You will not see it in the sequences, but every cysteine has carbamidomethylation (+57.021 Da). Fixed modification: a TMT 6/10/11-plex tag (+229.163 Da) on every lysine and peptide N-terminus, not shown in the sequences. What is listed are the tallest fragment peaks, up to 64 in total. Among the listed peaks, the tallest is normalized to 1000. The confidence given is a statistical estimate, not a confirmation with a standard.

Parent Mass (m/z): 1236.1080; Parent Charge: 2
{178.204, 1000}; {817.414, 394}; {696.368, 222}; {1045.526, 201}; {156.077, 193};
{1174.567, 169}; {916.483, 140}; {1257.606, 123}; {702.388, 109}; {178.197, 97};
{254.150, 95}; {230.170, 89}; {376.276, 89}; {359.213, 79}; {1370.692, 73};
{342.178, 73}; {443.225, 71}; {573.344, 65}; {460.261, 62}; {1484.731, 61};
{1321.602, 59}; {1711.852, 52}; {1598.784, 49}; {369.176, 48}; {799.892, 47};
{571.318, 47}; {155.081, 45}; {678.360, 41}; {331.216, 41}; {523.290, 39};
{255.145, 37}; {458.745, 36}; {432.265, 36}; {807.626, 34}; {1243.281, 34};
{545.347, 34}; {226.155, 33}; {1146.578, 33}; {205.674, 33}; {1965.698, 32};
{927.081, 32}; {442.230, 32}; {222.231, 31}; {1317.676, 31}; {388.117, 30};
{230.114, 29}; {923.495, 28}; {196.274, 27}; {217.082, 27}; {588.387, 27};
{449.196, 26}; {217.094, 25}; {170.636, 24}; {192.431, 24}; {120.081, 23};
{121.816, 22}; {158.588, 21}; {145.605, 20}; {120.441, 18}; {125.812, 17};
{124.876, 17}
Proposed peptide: ETIEDVEEM[Oxidation]LNNLPGVTSVH 99%
Elemental formula: C102[13C]4H172N25[15N]O39S
Error: -3.5 ppm
Matched intensity: 57%
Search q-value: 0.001
Source protein: 26S proteasome non-ATPase regulatory subunit 13 (Psmd13, Q9WVJ2)
Location: 133-152
Species: Mus musculus
Stretches of unproven order: L10-N11, N12-L13, P14-V16
Fragment annotation: 156.077 is y1, 255.145 is y2, 342.178 is y3, 443.225 is y4, 696.368 is y7, 923.495 is y9, 359.213 is b1, 460.261 is b2, 573.344 is b3, 702.388 is b4, 817.414 is b5, 916.483 is b6, 1045.526 is b7, 1174.567 is b8, 1321.602 is b9, 678.360 is y7-H2O, 1257.606 is b9-CH4SO, 1370.692 is b10-CH4SO, 1484.731 is b11-CH4SO, 1598.784 is b12-CH4SO, 1711.852 is b13-CH4SO, 331.216 is a1, 432.265 is a2, 545.347 is a3, 1146.578 is a8, 155.081 is internal-PG, 254.150 is internal-PGV, 442.230 is internal-PGVTS, 230.170 is whole tag

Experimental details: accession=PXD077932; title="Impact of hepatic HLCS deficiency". organism=Mus musculus. Conditions of this sample: run type: fraction series; material: liver; genotype: Hlcs floxed; time: 24 h fasted; tmt mix: eGFP-injected control and iCre-injected Hlcs liver knockout; fraction: 18. Digestion protease: trypsin. Note that the data were acquired on Orbitrap Fusion Lumos with HCD fragmentation.